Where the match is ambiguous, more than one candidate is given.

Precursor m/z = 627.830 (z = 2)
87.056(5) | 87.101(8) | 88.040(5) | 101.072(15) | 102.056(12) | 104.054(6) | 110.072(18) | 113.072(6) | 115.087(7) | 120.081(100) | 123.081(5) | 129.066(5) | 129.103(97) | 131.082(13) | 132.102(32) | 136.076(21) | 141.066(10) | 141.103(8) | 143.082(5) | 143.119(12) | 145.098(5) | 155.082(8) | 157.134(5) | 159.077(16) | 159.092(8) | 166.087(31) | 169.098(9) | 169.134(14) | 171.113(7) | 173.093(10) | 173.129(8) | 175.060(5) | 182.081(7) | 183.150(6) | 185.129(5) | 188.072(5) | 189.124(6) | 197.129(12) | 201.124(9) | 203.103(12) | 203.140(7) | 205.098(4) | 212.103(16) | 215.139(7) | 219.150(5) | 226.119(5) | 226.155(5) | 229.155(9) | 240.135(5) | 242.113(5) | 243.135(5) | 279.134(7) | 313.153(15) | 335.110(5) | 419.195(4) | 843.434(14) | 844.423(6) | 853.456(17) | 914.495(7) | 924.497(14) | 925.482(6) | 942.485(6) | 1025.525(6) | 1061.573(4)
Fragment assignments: 166.09 y1, 313.15 y2, 853.46 y7, 924.50 y8, 1025.53 y9, 159.08 b2, 843.43 b9, 942.49 b10, 141.07 b2-H2O, 212.10 b3-H2O, 925.48 b10-NH3, 131.08 a2, 88.04 D immonium, 120.08 F immonium
Peptide call: ASATAGLRDVFF - high, 99%
Mods: none
From protein: Peptidoglycan-associated protein (pal, A0A0K2GHI3)
Location: 131-142
Neutral mass: 1253.645 Da
Peptide ends: one end was not made by the enzyme
Residues whose order the peaks leave open: A1-S2, G6-D9

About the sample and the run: Sample organism: Nitrospira moscoviensis. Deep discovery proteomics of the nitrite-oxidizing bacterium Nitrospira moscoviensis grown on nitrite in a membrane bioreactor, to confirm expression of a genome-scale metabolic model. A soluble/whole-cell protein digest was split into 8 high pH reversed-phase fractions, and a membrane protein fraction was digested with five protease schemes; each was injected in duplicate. Recorded for this sample: strain: M-1; genome: NZ_CP011801.1; material: cells; medium: NOB mineral salts medium with nitrite; setting: membrane bioreactor, steady state; extract: membrane protein fraction (DDM solubilised). Digest: chymotrypsin. Spectra were acquired on Q Exactive.